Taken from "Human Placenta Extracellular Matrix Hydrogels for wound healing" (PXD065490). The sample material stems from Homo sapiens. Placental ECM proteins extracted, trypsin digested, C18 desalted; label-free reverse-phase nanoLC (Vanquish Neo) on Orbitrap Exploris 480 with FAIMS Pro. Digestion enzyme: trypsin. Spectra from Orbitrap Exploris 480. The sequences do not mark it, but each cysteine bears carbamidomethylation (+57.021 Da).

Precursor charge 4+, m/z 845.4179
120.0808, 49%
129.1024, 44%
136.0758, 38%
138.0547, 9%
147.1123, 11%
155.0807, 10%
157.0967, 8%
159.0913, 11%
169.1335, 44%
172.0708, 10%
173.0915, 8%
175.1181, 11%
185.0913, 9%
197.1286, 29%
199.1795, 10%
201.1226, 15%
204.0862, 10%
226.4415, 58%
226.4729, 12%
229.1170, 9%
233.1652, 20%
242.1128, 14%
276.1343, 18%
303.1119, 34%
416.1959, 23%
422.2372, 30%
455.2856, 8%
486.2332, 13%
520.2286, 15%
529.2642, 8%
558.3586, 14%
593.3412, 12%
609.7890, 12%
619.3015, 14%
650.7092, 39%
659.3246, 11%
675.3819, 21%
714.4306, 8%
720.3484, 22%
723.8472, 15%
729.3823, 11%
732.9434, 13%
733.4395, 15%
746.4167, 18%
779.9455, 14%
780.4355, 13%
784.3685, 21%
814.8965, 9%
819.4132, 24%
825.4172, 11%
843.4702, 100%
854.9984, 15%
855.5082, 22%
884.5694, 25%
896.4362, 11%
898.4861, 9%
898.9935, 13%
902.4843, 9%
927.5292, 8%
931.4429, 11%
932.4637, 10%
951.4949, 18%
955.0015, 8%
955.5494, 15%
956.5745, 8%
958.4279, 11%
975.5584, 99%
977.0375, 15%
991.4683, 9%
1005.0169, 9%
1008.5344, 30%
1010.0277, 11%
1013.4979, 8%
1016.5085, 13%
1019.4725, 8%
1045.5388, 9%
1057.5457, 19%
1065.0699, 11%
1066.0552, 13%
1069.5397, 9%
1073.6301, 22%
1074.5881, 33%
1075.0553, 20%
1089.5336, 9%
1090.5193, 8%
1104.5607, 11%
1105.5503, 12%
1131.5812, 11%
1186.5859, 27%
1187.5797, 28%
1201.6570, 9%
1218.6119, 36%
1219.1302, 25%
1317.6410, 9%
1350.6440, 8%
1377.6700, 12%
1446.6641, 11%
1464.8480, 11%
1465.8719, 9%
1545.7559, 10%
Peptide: NGMIIPSMYNNLGLFINHYPNGVVTVNCAR
Confidence in the match: 90%
Molecular formula: C149H232N42O42S3; Calculated mass: 3377.6471 Da; Precursor mass error: -1.4 ppm; Backbone bonds with an ion: 10 of 29; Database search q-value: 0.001; Protein's organism: Homo sapiens; Neutral mass: 3377.642 Da; Order not shown by the fragments: N1-G2, I5-Y19, N21-V23, N27-A29
Fragment assignments: 120.0808 imm F, 136.0758 imm Y, 303.1119 b3, 1187.5797 y11 isotope, 1186.5859 y11, 819.4132 y7, 416.1959 b4, 720.3484 y6, 520.2286 y4, 619.3015 y5, 175.1181 y1, 172.0708 b2, 1089.5336 y10